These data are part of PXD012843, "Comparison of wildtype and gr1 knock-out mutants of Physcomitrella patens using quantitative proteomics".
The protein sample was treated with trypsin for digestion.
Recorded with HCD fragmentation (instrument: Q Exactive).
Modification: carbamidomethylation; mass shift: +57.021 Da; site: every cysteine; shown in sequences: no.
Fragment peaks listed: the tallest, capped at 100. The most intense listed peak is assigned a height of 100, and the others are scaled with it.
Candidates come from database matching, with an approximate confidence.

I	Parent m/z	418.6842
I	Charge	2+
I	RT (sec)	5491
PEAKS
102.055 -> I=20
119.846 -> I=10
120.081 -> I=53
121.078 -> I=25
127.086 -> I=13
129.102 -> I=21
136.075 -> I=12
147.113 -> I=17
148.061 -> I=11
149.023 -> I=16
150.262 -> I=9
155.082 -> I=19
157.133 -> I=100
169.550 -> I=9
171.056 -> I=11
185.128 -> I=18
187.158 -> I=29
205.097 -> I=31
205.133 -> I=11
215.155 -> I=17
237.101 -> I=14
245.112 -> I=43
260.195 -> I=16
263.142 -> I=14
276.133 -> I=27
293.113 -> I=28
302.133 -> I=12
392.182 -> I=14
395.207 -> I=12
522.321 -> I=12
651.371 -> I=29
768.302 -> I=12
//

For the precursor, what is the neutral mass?
A neutral mass of 835.354 Da follows from (m/z − 1.00728) × 2.

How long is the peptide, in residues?
8 amino acid residues.

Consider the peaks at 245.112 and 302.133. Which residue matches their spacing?
Between the peaks lies a gap of 57.021, matching glycine (G), for which the residue mass is 57.021.

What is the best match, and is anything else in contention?
FGAVCGPE
Estimated probability: 0.98
Competing matches: none

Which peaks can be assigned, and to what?
imm. E 102.06, imm. F 120.08, y1 148.06, b2 205.10, y2 245.11, b3 276.13, y3 302.13

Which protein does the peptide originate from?
Chlorophyll a-b binding protein, chloroplastic (LOC112281732, A0A2K1KQ91), residues 153 to 160 (shared; other genes: 4).

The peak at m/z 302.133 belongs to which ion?
The identity of the m/z 302.133 peak is y3: the last 3 residues (GPE), charge 1+.

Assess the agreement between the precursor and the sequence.
Calculated m/z: 418.6840; error: +0.5 ppm.

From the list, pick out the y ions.
y1, y2 and y3.